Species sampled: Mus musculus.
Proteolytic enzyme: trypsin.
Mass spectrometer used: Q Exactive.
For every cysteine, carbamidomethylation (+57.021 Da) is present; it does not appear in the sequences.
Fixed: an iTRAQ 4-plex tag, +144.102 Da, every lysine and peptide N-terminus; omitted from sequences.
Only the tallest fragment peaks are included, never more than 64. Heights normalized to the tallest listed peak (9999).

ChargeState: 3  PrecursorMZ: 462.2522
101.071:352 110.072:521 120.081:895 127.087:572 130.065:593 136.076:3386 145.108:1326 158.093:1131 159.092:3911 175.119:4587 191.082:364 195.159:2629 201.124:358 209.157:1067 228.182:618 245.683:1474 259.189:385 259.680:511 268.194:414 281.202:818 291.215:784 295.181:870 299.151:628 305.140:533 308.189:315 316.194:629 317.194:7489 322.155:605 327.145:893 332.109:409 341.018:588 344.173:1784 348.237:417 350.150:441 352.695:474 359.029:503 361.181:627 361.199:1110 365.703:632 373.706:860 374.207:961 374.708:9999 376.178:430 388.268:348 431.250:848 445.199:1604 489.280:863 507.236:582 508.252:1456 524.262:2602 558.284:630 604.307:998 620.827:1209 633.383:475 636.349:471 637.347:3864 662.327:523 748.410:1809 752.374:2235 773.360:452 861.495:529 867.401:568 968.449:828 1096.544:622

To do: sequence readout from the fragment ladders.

Converting the precursor at m/z 462.2522 (3+) to neutral mass gives 1383.735 Da.

y ions in order from the C-terminus, measured from water plus a proton (19.018):
y1 175.119: +156.101 = R
y2 361.199: +186.080 = W
y3 524.262: +163.063 = Y
y4 637.347: +113.085 = L/I
y5 752.374: +115.027 = D
y6 867.401: +115.027 = D
y7 968.449: +101.048 = T
From the end of the y ladder to the whole peptide (MH+): 416.29 = K(+144.10) with the terminal +144.10

b ions: N-terminus first, starting mass one proton (1.007):
b? 633.383: +632.376 = a gap that this step does not resolve
b? 748.410: +115.027 = D
b? 861.495: +113.085 = L/I
From the final b ion to the whole peptide (MH+ minus water): 505.24 = a gap that this step does not resolve

The assignment is KTDDLYWR, and calculation gives its mass as 1383.739 Da. Telling L from I takes more than these masses.

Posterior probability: 99%
Ion assignments: y1 = 175.119, y2 = 361.199, y3 = 524.262, y4 = 637.347, y5 = 752.374, y6 = 867.401, y7 = 968.449, b1++ = 209.157, b2++ = 259.680, b3 = 633.383, b3++ = 317.194, b4 = 748.410, b4++ = 374.708, b5 = 861.495, b5++ = 431.250, y1-NH3 = 158.093, y2-NH3 = 344.173, y3-NH3 = 507.236, b3-H2O++ = 308.189, b4-H2O++ = 365.703, internal YW-CO = 322.155, internal TDD = 332.109, internal YW = 350.150, Imm-Y = 136.076, Imm-W = 159.092, whole tag = 145.108